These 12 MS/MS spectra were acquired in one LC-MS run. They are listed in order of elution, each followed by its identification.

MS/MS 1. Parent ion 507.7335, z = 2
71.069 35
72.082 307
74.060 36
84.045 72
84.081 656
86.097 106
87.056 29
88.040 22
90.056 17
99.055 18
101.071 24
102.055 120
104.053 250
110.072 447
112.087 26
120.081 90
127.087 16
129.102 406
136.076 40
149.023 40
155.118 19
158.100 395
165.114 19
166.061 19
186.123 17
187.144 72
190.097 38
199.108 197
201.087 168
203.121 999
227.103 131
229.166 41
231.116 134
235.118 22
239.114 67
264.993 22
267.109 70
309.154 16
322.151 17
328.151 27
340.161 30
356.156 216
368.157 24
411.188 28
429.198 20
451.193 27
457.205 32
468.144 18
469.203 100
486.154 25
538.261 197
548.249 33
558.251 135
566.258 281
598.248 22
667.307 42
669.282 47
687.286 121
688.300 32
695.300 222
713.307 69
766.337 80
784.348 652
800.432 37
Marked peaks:
90.056	y1
356.156	y3
687.286	y6
784.348	y7
231.116	b2
457.205	b4
558.251	b5
201.087	y2-H2O
669.282	y6-H2O
766.337	y7-H2O
203.121	a2
199.108	internal PE-CO
227.103	internal PE
239.114	internal TH
267.109	internal HE
322.151	internal TTH-H2O
328.151	internal PET
340.161	internal TTH
368.157	internal THE
429.198	internal PETT
469.203	internal ETTH
566.258	internal PETTH
695.300	internal PETTHE
72.082	imm. V
74.060	imm. T
84.045	imm. E-H2O
102.055	imm. E
104.053	imm. M
110.072	imm. H
Interpretation: MVPETTHEA (very strong, 99%)

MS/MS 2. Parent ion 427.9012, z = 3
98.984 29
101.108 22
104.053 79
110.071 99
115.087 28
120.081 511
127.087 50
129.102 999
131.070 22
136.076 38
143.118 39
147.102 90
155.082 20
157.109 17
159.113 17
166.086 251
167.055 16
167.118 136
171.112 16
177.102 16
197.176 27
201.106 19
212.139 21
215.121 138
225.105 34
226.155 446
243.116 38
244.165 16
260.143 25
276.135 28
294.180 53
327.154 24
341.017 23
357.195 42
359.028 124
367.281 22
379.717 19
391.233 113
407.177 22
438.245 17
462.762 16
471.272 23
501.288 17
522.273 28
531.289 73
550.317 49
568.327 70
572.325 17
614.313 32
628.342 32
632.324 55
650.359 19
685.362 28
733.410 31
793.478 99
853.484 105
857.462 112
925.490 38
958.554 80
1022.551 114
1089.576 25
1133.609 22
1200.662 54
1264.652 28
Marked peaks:
166.086	y1
294.180	y2
391.233	y3
522.273	y4
925.490	y7
1022.551	y8
260.143	b2
357.195	b3
632.324	b5
733.410	y6-CH4SO
958.554	y8-CH4SO
243.116	b2-NH3
568.327	b5-CH4SO
614.313	b5-H2O
101.108	a1
407.177	internal M(ox)KM
501.288	internal PKM(ox)K
104.053	imm. M
120.081	imm. F
Interpretation: KMPKM(ox)KMPKF (very strong, 99%)

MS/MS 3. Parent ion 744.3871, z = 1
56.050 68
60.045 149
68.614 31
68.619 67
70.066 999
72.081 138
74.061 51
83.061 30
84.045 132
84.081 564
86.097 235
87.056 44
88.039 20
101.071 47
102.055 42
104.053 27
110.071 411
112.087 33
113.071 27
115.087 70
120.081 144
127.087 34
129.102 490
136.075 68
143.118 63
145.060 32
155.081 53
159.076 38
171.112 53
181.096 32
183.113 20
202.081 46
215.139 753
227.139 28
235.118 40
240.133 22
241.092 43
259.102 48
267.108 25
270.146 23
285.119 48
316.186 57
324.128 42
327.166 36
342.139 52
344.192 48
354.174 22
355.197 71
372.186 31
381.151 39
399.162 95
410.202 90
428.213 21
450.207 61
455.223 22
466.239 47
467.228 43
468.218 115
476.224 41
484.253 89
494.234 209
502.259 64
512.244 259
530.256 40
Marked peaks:
215.139	y2
316.186	y3
171.112	b2
372.186	b5
530.256	b7
355.197	y4-H2O
354.174	b5-H2O
512.244	b7-H2O
143.118	a2
344.192	a5
502.259	a7
202.081	internal GGS
259.102	internal GGSG
60.045	imm. S
70.066	imm. P
72.081	imm. V
74.061	imm. T
86.097	imm. L/I
Interpretation: GLGGSGTPV (very strong, 98%)

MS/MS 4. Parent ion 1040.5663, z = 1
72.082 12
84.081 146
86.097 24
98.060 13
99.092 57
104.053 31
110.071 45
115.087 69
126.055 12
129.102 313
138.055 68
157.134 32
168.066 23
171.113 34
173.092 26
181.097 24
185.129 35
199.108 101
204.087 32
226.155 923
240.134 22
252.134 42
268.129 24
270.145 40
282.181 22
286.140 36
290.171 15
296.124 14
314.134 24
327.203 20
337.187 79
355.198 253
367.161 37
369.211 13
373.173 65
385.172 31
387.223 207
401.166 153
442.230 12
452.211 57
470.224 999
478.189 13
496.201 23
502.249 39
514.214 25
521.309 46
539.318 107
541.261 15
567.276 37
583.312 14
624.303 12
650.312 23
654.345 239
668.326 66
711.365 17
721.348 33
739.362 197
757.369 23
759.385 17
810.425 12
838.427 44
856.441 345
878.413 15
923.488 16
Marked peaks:
290.171	y3
387.223	y4
502.249	y5
759.385	y7
856.441	y8
185.129	b2
282.181	b3
539.318	b5
654.345	b6
923.488	b9
171.113	y2-H2O
369.211	y4-H2O
838.427	y8-H2O
521.309	b5-H2O
157.134	a2
252.134	internal PTA-H2O
270.145	internal PTA
296.124	internal DPT-H2O
314.134	internal DPT
337.187	internal PKE-H2O
355.198	internal PKE
373.173	internal KED
385.172	internal DPTA
470.224	internal PKED
567.276	internal PKEDP
668.326	internal PKEDPT
72.082	imm. V
84.081	imm. K-NH3
86.097	imm. L/I
Interpretation: ALPKEDPTAV (very strong, 99%)

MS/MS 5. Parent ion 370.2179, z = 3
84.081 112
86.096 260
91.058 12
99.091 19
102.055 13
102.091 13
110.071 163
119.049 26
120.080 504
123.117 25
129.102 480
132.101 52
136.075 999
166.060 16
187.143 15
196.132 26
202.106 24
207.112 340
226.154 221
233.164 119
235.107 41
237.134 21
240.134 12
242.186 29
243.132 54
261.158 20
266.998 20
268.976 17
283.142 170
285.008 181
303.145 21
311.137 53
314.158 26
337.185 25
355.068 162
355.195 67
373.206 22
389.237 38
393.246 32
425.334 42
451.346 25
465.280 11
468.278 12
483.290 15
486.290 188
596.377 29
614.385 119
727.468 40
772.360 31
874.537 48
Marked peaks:
132.101	y1
389.237	y3
486.290	y4
614.385	y5
727.468	y6
874.537	y7
235.107	b2
243.132	y2-H2O
468.278	y4-H2O
596.377	y5-H2O
207.112	a2
226.154	internal KP
233.164	internal FL-CO
242.186	internal LK
261.158	internal FL
283.142	internal YF-CO
311.137	internal YF
337.185	internal PKE-H2O
355.195	internal PKE
483.290	internal KPKE
84.081	imm. K-NH3
86.096	imm. L/I
102.055	imm. E
120.080	imm. F
136.075	imm. Y
Interpretation: AYFLKPKEL (very strong, 99%)

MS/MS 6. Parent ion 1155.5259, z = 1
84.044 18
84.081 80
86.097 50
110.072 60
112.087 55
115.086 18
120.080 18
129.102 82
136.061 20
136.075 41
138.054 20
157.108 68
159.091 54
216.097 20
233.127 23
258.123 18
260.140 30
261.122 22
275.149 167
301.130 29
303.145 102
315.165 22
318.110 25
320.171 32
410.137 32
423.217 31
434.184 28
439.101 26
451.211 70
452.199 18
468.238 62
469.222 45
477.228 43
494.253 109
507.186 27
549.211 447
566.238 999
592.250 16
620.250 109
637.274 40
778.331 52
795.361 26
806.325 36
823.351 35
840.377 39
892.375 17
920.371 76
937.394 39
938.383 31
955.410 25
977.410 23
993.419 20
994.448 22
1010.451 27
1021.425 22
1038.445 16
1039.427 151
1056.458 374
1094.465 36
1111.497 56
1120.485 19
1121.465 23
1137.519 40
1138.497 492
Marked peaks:
320.171	b2
451.211	b3
566.238	b4
637.274	b5
823.351	b6
937.394	b7
1038.445	b8
315.165	y3-H2O
549.211	b4-NH3
620.250	b5-NH3
806.325	b6-NH3
920.371	b7-NH3
1021.425	b8-NH3
423.217	a3
795.361	a6
1010.451	a8
1137.519	p-H2O
1138.497	p-NH3
216.097	internal NT
258.123	internal AW
301.130	internal WN
318.110	internal MDA
410.137	internal YMD
112.087	imm. R-NH3
136.075	imm. Y
159.091	imm. W
Interpretation: RYMDAWNTV (very strong, 99%)

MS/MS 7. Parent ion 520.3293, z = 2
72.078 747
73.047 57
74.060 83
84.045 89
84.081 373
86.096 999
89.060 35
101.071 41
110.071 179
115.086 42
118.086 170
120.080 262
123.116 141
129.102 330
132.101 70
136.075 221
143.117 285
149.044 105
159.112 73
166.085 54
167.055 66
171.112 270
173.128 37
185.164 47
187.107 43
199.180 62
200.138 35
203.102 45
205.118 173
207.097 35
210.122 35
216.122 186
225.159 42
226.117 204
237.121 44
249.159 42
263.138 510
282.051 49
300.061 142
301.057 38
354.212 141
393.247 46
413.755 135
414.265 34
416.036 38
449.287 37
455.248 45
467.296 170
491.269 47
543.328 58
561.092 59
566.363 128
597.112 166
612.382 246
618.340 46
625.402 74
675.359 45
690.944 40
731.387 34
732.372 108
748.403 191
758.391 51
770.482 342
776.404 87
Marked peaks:
118.086	y1
205.118	y2
770.482	y7
171.112	b2
187.107	y2-H2O
143.117	a2
354.212	internal PQK
467.296	internal PQKI
566.363	internal PQKIV
72.078	imm. V
84.045	imm. Q-NH3
84.081	imm. K-NH3
86.096	imm. L/I
101.071	imm. Q
Interpretation: GLVPQKIVSV (strong, 90%)

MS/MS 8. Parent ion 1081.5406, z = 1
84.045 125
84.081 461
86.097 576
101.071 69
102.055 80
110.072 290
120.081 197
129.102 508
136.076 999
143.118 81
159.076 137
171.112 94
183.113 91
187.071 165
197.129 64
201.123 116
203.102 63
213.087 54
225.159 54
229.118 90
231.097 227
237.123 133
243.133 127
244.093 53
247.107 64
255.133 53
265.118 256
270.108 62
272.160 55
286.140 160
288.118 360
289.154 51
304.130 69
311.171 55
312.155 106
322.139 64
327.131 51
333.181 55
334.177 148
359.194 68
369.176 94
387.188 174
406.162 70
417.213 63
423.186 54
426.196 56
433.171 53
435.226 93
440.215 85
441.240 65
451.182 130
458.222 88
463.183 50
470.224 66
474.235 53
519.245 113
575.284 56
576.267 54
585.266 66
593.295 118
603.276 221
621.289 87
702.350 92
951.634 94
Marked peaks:
171.112	b2
334.177	b3
435.226	b4
621.289	b6
243.133	y2-H2O
474.235	b5-H2O
603.276	b6-H2O
702.350	b7-H2O
143.118	a2
593.295	a6
270.108	internal TGE-H2O
286.140	internal GEV
288.118	internal TGE
304.130	internal YTG-H2O
322.139	internal YTG
387.188	internal TGEV
451.182	internal YTGE
84.045	imm. E-H2O
86.097	imm. L/I
102.055	imm. E
136.076	imm. Y
Interpretation: GLYTGEVTEI (strong, 90%)

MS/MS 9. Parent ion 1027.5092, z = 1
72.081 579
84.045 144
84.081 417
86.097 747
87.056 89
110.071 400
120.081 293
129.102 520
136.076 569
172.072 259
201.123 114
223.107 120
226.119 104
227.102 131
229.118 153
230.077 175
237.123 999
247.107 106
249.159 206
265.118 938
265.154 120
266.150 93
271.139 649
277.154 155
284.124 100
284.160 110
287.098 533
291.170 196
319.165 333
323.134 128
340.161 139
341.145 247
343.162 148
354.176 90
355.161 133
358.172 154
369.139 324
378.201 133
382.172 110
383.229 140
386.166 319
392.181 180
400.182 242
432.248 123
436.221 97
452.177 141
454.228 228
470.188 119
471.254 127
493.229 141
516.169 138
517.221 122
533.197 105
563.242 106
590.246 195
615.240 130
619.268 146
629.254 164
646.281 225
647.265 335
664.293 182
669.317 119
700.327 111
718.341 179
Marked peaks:
265.154	y2
265.118	b2
378.201	b3
493.229	b4
664.293	b6
590.246	b5-NH3
646.281	b6-H2O
647.265	b6-NH3
237.123	a2
271.139	internal NGV
287.098	internal DNG
343.162	internal LDN
386.166	internal DNGV
392.181	internal YLD
400.182	internal LDNG
72.081	imm. V
86.097	imm. L/I
87.056	imm. N
120.081	imm. F
136.076	imm. Y
Interpretation: TYLDNGVVF (very strong, 99%)

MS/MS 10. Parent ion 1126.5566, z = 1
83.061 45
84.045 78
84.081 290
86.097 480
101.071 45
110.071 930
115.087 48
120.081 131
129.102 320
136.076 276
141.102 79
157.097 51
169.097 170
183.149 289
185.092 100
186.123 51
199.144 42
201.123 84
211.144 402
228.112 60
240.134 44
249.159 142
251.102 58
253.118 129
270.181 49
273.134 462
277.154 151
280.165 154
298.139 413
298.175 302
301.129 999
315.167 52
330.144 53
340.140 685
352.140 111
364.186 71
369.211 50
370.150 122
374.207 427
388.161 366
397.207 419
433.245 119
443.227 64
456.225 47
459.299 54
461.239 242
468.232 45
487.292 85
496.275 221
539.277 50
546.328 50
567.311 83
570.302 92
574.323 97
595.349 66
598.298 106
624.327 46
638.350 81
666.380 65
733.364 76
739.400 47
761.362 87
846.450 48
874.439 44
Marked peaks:
253.118	y2
739.400	y6
301.129	b2
388.161	b3
598.298	b5
761.362	b6
874.439	b7
273.134	a2
570.302	a5
733.364	a6
846.450	a7
280.165	internal SPI-H2O
298.175	internal SPI
364.186	internal YLS
374.207	internal PIY
461.239	internal YSPI
487.292	internal PIYL
574.323	internal PIYLS
86.097	imm. L/I
110.071	imm. H
120.081	imm. F
136.076	imm. Y
Interpretation: HYSPIYLSF (very strong, 99%)

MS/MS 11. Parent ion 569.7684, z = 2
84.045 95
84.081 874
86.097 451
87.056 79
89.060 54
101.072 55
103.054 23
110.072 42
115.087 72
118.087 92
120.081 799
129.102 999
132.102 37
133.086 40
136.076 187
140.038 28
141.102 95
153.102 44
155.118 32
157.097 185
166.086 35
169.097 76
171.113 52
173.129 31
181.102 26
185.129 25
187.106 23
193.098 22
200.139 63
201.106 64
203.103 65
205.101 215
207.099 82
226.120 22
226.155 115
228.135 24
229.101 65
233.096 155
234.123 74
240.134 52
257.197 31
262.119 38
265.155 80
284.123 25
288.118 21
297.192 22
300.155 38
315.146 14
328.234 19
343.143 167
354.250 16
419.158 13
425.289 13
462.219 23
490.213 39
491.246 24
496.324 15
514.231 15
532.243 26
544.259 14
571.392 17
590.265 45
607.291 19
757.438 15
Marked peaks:
118.087	y1
265.155	y2
607.291	y5
233.096	b2
532.243	b5
590.265	y5-NH3
514.231	b5-H2O
205.101	a2
284.123	internal GEP
300.155	internal IGE
343.143	internal PMN
490.213	internal PMNF
84.045	imm. E-H2O
86.097	imm. L/I
87.056	imm. N
120.081	imm. F
Interpretation: TMIGEPMNFV (strong, 90%)

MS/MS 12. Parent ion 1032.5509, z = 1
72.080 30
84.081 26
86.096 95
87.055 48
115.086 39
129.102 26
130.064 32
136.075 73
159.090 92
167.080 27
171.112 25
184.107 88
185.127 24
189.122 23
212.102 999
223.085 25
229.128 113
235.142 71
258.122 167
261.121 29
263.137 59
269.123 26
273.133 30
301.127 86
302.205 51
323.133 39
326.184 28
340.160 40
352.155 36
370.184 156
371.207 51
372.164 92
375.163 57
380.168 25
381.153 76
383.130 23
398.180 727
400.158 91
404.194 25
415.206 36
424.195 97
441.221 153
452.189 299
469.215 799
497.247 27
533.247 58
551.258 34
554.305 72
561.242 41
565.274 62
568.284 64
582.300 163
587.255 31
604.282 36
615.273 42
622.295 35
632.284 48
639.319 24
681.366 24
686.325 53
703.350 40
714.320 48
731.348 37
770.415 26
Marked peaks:
189.122	y2
302.205	y3
770.415	y7
263.137	b2
731.348	b6
171.112	y2-H2O
714.320	b6-NH3
235.142	a2
703.350	a6
72.080	imm. V
86.096	imm. L/I
87.055	imm. N
136.075	imm. Y
159.090	imm. W
Interpretation: VYPNWAIGL (strong, 90%)

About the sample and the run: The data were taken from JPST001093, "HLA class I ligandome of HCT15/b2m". The sample derives from Homo sapiens. No protease step here; the peptides were measured undigested. Spectrometer: Q Exactive.